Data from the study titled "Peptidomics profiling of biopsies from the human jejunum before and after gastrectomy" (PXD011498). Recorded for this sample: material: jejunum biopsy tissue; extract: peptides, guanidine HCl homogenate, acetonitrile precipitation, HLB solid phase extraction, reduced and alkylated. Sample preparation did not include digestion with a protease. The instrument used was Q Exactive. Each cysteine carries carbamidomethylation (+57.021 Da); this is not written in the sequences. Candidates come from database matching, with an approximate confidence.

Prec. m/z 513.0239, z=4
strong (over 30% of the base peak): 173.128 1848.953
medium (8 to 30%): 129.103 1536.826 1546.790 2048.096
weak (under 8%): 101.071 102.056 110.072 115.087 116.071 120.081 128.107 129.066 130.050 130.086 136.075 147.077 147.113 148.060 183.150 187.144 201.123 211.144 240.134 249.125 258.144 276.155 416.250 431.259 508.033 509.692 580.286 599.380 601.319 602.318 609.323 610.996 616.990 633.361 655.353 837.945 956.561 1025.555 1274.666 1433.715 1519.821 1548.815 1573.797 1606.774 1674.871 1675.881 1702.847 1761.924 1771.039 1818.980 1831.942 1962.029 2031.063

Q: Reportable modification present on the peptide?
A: No reportable modification.

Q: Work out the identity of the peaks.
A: 102.06: imm. E | 129.10: y1-H2O | 130.09: y1-NH3 | 147.11: y1 | 173.13: a2 | 183.15: int PL-CO | 201.12: b2 | 211.14: int PL | 258.14: y2-H2O | 276.16: y2 | 416.25: int ISSK | 599.38: y5 | 616.99: y15+++ | 837.95: y13++ | 1433.72: y11 | 1546.79: y12 | 1674.87: y13 | 1675.88: y13 isotope | 1761.92: y14 | 1831.94: y15-NH3 | 1848.95: y15 | 1962.03: y16

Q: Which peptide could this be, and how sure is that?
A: SISSKLKECCEKPLLEK (near certain)

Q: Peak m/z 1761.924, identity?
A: m/z 1761.924 represents y14, namely the last 14 residues (SKLKECCEKPLLEK), charge 1+.

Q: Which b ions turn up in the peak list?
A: b2.

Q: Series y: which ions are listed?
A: y1, y2, y5, y11, y12, y13, y14, y15 and y16.

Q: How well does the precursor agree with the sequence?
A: Theoretical m/z 513.0234; mass error +0.9 ppm.